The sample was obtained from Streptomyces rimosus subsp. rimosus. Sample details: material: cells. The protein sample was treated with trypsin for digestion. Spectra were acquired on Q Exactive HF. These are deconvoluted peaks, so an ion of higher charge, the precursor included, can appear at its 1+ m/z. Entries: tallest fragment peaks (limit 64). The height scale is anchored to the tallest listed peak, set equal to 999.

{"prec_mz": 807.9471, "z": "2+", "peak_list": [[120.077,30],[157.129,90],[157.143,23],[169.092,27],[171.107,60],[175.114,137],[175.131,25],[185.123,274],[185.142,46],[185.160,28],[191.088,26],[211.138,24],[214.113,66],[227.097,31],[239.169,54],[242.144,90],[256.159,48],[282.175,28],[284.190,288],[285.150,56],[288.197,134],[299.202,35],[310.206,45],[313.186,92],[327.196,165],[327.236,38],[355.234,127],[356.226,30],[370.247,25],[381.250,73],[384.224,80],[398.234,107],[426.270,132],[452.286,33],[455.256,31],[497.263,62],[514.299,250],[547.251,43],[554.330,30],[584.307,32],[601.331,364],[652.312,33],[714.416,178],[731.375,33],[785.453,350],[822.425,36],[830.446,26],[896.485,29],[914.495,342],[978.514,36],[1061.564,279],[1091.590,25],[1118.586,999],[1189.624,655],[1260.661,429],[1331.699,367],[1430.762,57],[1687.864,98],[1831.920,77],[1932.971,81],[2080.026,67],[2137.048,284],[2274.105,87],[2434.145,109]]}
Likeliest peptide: ALVAAAGFEALSPELR, confident
Calculated mass: 1613.8777 Da; Share of listed intensity explained: 59%; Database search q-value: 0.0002; From protein: Isoleucine--tRNA ligase (ileS, A0ABY3Z8U7); Species: Streptomyces rimosus; Measured neutral mass: 1613.880 Da; Order not shown by the fragments: A1-L2, P13-R16
Explained peaks:
313.186,int(VAAA)
355.234,b_4
426.270,b_5
514.299,y_4
554.330,b_7
584.307,y_5-NH3
601.331,y_5
714.416,y_6
785.453,y_7
830.446,b_9
896.485,y_8-H2O
914.495,y_8
1061.564,y_9
1118.586,y_10
1189.624,y_11
1260.661,y_12
1331.699,y_13
1430.762,y_14